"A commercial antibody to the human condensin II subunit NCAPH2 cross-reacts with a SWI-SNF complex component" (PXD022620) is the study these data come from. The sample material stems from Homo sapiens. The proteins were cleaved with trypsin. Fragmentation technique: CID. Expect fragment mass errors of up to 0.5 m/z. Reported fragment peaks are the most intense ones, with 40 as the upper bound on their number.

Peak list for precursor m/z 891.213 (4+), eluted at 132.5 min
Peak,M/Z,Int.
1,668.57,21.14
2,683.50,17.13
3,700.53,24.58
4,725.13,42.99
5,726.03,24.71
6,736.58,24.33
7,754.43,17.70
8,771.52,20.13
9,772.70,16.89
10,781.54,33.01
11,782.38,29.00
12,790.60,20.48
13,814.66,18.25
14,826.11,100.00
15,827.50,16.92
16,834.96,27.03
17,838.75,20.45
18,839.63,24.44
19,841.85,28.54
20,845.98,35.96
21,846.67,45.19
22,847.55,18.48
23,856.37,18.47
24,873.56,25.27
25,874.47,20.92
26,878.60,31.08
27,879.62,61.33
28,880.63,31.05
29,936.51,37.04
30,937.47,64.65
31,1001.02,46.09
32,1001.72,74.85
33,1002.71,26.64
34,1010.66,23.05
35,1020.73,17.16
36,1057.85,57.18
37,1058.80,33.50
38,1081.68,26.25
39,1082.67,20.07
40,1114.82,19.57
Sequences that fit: {"EYGLHAAGLYFLLLEVPGSVANQVFHPVMFDK": 0.90}
Modified residues: none | Elemental formula: C169H249N39O44S | Calculated mass: 3560.8166 Da | Matched intensity: 25% | Bond coverage: 5 of 31 | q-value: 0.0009 | Species: Homo sapiens | Measured neutral mass: 3560.823 Da | Residues the ladder does not order: E1-L12, V16-F25, H26-K32
Peak identities:
| m/z | ion |
|---|---|
| 873.56 | y7 |
| 936.51 | y17(2+) |
| 1001.02 | y18(2+) |
| 1057.85 | y19(2+) |
| 668.57 | b12(2+) |
| 725.13 | b13(2+) |
| 781.54 | b14(2+) |
| 845.98 | b15(2+) |
| 856.37 | y7-NH3 |